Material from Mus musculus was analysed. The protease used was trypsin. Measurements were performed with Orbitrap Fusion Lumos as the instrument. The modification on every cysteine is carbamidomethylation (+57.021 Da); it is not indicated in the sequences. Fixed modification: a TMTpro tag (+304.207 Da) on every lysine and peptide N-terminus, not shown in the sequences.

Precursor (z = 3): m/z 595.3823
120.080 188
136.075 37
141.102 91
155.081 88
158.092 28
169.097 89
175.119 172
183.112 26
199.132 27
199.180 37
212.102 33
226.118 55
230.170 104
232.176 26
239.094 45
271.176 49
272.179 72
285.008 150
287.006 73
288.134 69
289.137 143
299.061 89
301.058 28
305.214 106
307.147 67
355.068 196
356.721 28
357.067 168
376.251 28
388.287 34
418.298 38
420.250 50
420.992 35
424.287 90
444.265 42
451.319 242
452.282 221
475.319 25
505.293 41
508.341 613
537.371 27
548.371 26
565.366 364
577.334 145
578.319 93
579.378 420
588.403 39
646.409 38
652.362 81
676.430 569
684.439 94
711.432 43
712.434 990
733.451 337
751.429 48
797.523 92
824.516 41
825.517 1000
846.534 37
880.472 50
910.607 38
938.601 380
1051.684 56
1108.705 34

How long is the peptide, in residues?
Residue count: 11.

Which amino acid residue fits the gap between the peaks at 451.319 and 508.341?
Observed 57.022, residue mass 57.021, matched to glycine (G).

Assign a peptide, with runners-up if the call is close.
FLFLLLGPAGK (prob. 99%)

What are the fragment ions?
* 451.32 = y1
* 508.34 = y2
* 579.38 = y3
* 676.43 = y4
* 733.45 = y5
* 846.53 = y6
* 452.28 = b1
* 565.37 = b2
* 712.43 = b3
* 825.52 = b4
* 938.60 = b5
* 1051.68 = b6
* 1108.71 = b7
* 424.29 = a1
* 537.37 = a2
* 684.44 = a3
* 797.52 = a4
* 910.61 = a5
* 141.10 = int PA-CO
* 155.08 = int GP
* 169.10 = int PA
* 226.12 = int GPA
* 120.08 = F immonium
* 305.21 = intact tag

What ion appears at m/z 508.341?
At m/z 508.341 the ion is y2, which denotes the last 2 residues (GK), charge 1+.

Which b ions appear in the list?
b1, b2, b3, b4, b5, b6 and b7.

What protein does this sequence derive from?
Sodium bicarbonate cotransporter 3 (Slc4a7, Q8BTY2), residues 335 to 345.